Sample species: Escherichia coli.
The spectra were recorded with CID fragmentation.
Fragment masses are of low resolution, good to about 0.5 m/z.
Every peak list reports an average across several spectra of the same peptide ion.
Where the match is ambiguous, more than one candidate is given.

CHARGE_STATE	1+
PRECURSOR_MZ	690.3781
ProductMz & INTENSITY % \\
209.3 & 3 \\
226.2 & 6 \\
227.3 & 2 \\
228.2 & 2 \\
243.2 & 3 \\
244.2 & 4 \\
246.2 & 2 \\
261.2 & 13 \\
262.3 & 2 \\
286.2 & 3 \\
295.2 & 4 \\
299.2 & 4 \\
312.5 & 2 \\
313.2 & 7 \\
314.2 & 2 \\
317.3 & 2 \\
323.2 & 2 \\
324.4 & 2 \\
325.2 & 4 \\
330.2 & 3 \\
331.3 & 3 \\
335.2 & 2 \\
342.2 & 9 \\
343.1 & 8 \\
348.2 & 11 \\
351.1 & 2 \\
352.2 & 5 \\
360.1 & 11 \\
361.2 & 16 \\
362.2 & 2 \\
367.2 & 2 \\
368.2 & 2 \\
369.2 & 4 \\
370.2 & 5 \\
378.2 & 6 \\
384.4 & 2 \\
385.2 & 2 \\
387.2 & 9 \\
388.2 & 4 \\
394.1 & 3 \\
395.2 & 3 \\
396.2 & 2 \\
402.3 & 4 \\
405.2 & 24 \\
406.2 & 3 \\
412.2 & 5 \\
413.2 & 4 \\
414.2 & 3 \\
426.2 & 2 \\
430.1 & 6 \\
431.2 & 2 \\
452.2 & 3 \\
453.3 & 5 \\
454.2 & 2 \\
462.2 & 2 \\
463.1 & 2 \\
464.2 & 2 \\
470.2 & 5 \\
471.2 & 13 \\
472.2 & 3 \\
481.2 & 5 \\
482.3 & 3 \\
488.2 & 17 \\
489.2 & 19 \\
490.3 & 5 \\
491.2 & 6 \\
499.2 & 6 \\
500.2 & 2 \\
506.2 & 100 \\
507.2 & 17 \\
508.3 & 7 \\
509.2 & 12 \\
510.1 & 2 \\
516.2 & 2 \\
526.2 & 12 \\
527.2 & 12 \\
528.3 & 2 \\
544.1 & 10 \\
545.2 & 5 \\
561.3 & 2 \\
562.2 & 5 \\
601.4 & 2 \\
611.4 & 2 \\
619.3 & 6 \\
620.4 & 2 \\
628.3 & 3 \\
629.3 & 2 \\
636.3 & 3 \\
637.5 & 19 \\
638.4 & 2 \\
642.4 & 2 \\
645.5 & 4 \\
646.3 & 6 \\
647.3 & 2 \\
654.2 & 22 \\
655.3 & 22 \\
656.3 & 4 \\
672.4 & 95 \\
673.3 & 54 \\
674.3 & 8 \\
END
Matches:
1. AITGSNK - confident
PTMs: none
Elemental formula: C28H51N9O11
Calculated monoisotopic mass: 689.3708 Da
Intensity explained: 40%
Protein match: DNA-directed RNA polymerase subunit beta' (rpoC, P0A8T7)
Organism: Escherichia coli
Order taken from the database: A1-I2
Fragment assignments:
261.2  y2
348.2  y3
405.2  y4
506.2  y5
544.1  b6
387.2  y4-H2O
488.2  y5-H2O
526.2  b6-H2O
672.4  precursor-H2O
406.2  y4 isotope
507.2  y5 isotope